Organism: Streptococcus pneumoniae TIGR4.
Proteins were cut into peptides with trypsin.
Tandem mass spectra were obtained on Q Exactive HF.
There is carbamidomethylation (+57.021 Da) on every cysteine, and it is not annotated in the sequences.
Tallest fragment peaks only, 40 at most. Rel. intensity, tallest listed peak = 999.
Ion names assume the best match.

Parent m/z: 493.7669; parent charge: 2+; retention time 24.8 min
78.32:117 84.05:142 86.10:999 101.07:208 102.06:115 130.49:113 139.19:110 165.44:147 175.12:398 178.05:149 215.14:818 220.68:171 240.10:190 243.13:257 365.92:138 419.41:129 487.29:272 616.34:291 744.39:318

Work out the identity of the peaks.
175.12: y1, 487.29: y4, 616.34: y5, 744.39: y6, 243.13: b2, 215.14: a2, 86.10: imm L/I, 101.07: imm Q, 102.06: imm E

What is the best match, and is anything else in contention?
{"LEQEQALR": "99%"}

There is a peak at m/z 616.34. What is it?
The ion y5 gives the peak at m/z 616.34; it corresponds to the last 5 residues (EQALR), charge 1+.

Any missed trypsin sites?
Missed cleavages: none.

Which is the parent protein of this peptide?
Sensor histidine kinase BlpH (blpH, A0A0H2UNS8), residues 224 to 231.

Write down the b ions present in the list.
b2.